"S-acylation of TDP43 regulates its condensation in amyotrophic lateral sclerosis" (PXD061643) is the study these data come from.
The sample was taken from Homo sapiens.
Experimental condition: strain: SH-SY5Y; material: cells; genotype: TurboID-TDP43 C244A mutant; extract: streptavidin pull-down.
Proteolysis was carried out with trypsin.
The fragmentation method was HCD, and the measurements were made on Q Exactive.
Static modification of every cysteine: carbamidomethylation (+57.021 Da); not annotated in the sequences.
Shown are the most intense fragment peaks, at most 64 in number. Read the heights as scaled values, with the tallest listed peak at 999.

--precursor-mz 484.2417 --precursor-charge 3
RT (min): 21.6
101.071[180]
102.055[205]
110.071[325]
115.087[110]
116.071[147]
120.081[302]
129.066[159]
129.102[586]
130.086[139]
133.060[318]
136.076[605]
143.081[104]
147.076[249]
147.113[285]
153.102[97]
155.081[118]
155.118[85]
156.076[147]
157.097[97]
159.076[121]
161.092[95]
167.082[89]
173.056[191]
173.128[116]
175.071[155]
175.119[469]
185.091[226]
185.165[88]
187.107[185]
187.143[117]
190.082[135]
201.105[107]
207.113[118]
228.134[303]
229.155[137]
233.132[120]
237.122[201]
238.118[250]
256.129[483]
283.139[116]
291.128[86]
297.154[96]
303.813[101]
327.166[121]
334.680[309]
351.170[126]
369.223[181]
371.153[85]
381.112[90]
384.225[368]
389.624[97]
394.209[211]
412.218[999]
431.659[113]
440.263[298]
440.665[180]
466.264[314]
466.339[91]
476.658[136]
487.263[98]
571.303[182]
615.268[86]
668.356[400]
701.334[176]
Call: PGTNSTGPAPMAPPR
Match confidence: 99%
Also possible: n/a
Bonds covered: 8 of 14
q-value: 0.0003
Measured neutral mass: 1449.703 Da
Order taken from the database: P1-G2, N4-G7, P8-A9
Peak assignments:
101.071[180] [?]
102.055[205] [?]
110.071[325] [?]
115.087[110] [?]
116.071[147] [?]
120.081[302] [?]
129.066[159] [?]
129.102[586] [?]
130.086[139] [?]
133.060[318] [?]
136.076[605] [?]
143.081[104] [?]
147.076[249] [?]
147.113[285] [?]
153.102[97] [?]
155.081[118] [b2]
155.118[85] [?]
156.076[147] [?]
157.097[97] [?]
159.076[121] [?]
161.092[95] [?]
167.082[89] [?]
173.056[191] [?]
173.128[116] [?]
175.071[155] [?]
175.119[469] [y1]
185.091[226] [?]
185.165[88] [?]
187.107[185] [?]
187.143[117] [?]
190.082[135] [?]
201.105[107] [?]
207.113[118] [?]
228.134[303] [a3]
229.155[137] [?]
233.132[120] [?]
237.122[201] [?]
238.118[250] [b3-H2O]
256.129[483] [b3]
283.139[116] [?]
291.128[86] [?]
297.154[96] [?]
303.813[101] [?]
327.166[121] [int(TGPA)]
334.680[309] [y6++]
351.170[126] [?]
369.223[181] [y3]
371.153[85] [?]
381.112[90] [?]
384.225[368] [?]
389.624[97] [?]
394.209[211] [?]
412.218[999] [?]
431.659[113] [?]
440.263[298] [y4]
440.665[180] [?]
466.264[314] [?]
466.339[91] [?]
476.658[136] [?]
487.263[98] [?]
571.303[182] [y5]
615.268[86] [b7]
668.356[400] [y6]
701.334[176] [?]